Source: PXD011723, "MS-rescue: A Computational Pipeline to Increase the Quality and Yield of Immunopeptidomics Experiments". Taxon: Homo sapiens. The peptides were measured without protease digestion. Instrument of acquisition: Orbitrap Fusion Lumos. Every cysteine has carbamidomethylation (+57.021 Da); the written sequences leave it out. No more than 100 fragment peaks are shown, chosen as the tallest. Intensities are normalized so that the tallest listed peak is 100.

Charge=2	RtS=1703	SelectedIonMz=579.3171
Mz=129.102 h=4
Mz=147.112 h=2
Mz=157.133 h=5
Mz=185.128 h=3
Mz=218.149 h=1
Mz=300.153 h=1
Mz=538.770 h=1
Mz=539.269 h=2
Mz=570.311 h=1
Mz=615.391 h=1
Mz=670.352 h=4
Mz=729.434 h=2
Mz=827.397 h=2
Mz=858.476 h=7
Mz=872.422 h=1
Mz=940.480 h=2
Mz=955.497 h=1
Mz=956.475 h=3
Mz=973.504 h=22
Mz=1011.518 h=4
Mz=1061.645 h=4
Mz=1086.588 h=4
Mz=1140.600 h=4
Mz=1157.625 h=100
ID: ALDENQRLAK (very high)
Calculated monoisotopic mass: 1156.6200 Da
Source protein: Large ribosomal subunit protein mL46 (MRPL46, Q9H2W6)
Position in protein: 91-100
Observed mass: 1156.620 Da
Stretches of unproven order: Q6-R7
Fragment annotation: prec 1157.625, y8 973.504, y7 858.476, a2 157.133, y9 1086.588, b9 1011.518, y1-18 129.102, b2 185.128, y8-17 956.475, y1 147.112, y6 729.434, b7 827.397, b8 940.480, prec-18^2+ 570.311, y8-18 955.497, b3 300.153, y2 218.149, y5 615.391